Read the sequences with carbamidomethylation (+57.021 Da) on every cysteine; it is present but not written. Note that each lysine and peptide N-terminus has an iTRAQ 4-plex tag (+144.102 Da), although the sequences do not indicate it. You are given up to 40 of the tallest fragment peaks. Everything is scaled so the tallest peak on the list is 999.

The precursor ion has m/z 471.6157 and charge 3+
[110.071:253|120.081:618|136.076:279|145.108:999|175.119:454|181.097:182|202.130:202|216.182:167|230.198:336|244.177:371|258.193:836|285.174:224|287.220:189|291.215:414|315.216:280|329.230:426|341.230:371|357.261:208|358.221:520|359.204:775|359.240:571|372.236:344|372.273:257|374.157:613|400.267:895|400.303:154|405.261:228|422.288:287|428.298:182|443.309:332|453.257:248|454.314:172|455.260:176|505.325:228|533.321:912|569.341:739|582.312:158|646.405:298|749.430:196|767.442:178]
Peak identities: 120.081 [Imm-F], 145.108 [intact tag], 175.119 [y1], 230.198 [a1], 258.193 [b1], 285.174 [y5^2+], 405.261 [b2], 455.260 [y4-NH3], 505.325 [a3], 533.321 [b3], 569.341 [y5], 646.405 [b4], 749.430 [y7-H2O], 767.442 [y7]
Potential peptides:
1. LFQLPTPPLSR, confident
Calculated monoisotopic mass: 1411.8309 Da | Share of listed intensity explained: 42% | Species: Mus musculus | Observed mass: 1411.825 Da

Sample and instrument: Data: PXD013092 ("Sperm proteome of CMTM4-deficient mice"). The sample was sourced from Mus musculus. Experimental condition: material: sperm; itraq mix: Cmtm4 knockout and wild type. The protease used was trypsin. Data acquired on Q Exactive.